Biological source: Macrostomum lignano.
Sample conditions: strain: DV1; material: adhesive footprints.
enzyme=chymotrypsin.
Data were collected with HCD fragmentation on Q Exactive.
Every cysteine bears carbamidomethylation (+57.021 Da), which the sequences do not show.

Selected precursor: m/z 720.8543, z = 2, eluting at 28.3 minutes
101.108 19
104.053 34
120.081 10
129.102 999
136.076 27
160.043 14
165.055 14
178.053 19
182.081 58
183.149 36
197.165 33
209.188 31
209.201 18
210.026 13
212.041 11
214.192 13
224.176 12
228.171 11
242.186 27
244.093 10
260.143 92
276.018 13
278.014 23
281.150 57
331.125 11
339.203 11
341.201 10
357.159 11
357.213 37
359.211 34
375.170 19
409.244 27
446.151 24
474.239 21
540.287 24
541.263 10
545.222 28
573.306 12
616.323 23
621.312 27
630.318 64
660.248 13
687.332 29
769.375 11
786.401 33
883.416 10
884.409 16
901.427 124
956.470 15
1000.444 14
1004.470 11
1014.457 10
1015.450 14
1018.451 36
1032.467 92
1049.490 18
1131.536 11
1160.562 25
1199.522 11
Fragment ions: 101.108: a1, 104.053: Imm-M, 136.076: Imm-Y, 182.081: y1, 214.192: a2, 224.176: b2-H2O, 242.186: b2, 281.150: y2, 331.125: int. SNE, 339.203: b3-H2O, 357.213: b3, 359.211: int. MKV, 375.170: int. DMK, 409.244: y3, 446.151: int. DSNE, 474.239: int. VDMK, 540.287: y4, 541.263: b5-NH3, 621.312: b11-H2O²⁺, 630.318: b11²⁺, 687.332: b6, 769.375: b7-NH3, 786.401: b7, 883.416: y7, 901.427: b8, 1004.470: a9, 1014.457: b9-H2O, 1032.467: b9, 1160.562: b10, 1199.522: y10
Proposed peptide: KIDSNEVDMKVY [firm]
Calculated monoisotopic mass: 1439.6966 Da
Mass error: -1.8 ppm
Cleavages seen: 9 of 11
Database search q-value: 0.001
Order not fixed by the main ion series: K1-I2, S4-N5